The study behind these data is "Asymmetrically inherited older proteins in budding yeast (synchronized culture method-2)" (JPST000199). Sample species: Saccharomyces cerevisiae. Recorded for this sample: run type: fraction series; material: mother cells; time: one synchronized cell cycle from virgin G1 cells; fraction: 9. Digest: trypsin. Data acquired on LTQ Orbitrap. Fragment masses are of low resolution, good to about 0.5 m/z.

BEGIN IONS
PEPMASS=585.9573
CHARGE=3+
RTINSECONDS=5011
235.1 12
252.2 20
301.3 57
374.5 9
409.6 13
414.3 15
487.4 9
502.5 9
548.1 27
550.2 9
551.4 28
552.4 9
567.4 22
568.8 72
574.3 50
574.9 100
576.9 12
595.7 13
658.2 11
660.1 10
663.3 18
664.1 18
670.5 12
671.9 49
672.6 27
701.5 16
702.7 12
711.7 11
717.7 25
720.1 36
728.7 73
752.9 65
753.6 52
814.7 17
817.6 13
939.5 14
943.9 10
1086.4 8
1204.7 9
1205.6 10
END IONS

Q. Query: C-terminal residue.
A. K, lysine.

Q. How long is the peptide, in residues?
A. 15 residues in total.

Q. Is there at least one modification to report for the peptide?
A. Yes. The peptide carries the following: a heavy SILAC label on K15.

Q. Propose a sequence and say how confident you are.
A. NHADEWGEFLHIPGK[+6.0201]
ID confidence: secure
Could also be: none close

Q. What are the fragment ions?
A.
- 235.1: b(2)-NH3
- 252.2: b(2)
- 409.6: y(7)++
- 502.5: y(9)++ or y(13)+++
- 548.1: y(14)+++
- 550.2: b(5)-NH3
- 567.4: b(5)
- 595.7: y(10)++
- 660.1: y(11)++ or b(11)-H2O++
- 670.5: y(6)
- 717.7: y(12)++
- 752.9: y(13)++
- 817.6: y(7)
- 939.5: b(8)
- 1086.4: b(9)

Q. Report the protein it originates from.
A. Dynamin-related protein DNM1 (DNM1, P54861), residues 114 to 128.